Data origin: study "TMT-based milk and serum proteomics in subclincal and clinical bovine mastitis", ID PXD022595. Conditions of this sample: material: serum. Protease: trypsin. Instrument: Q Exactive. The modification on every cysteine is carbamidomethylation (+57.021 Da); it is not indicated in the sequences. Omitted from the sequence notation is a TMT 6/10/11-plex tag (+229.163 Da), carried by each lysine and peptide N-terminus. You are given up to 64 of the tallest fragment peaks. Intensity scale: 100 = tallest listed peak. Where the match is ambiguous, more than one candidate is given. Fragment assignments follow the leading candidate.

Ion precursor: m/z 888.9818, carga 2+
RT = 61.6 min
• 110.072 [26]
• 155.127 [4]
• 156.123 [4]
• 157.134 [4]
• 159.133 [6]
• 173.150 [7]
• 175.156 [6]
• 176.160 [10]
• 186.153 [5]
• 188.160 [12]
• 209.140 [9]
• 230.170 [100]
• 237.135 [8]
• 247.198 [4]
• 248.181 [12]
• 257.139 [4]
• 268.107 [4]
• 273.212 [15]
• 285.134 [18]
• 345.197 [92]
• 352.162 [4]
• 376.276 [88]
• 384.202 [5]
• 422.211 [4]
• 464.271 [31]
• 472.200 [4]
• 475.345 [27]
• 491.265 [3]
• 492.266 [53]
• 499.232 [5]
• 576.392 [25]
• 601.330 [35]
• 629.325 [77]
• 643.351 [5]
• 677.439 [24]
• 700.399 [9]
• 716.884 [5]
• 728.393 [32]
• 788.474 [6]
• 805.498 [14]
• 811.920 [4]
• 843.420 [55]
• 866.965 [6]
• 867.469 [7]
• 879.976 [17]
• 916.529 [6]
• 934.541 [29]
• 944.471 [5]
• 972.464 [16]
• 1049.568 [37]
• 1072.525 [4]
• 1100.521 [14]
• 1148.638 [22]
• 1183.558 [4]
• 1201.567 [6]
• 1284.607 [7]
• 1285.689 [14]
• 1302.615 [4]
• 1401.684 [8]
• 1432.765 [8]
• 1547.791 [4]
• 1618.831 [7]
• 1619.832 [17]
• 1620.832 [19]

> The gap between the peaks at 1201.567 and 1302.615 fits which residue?
Measured gap 101.048 versus residue mass 101.048: a match to threonine (T).

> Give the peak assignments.
* 110.072 = imm. H
* 209.140 = int HV-CO
* 230.170 = cleaved tag
* 237.135 = int HV
* 257.139 = int FH-CO
* 285.134 = int FH
* 345.197 = b1
* 352.162 = int HVD
* 376.276 = y1
* 384.202 = int FHV
* 422.211 = b5^2
* 464.271 = a2
* 472.200 = int VDEQ
* 475.345 = y2
* 492.266 = b2
* 499.232 = int FHVD
* 576.392 = y3
* 601.330 = a3
* 629.325 = b3
* 643.351 = y9^2
* 677.439 = y4
* 700.399 = a4
* 716.884 = y10^2
* 728.393 = b4
* 788.474 = y5-NH3
* 805.498 = y5
* 843.420 = b5
* 879.976 = parent-H2O^2
* 916.529 = y6-H2O
* 934.541 = y6
* 944.471 = a6
* 972.464 = b6
* 1049.568 = y7
* 1072.525 = a7
* 1100.521 = b7
* 1148.638 = y8
* 1183.558 = b8-H2O
* 1201.567 = b8
* 1284.607 = b9-H2O
* 1285.689 = y9
* 1302.615 = b9
* 1401.684 = b10
* 1432.765 = y10

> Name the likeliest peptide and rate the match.
DFHVDEQTTVK 99%

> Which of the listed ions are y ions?
y1, y2, y3, y4, y5, y6, y7, y8, y9 and y10.

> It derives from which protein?
Alpha-1-antiproteinase (SERPINA1, P34955), residues 229 to 239.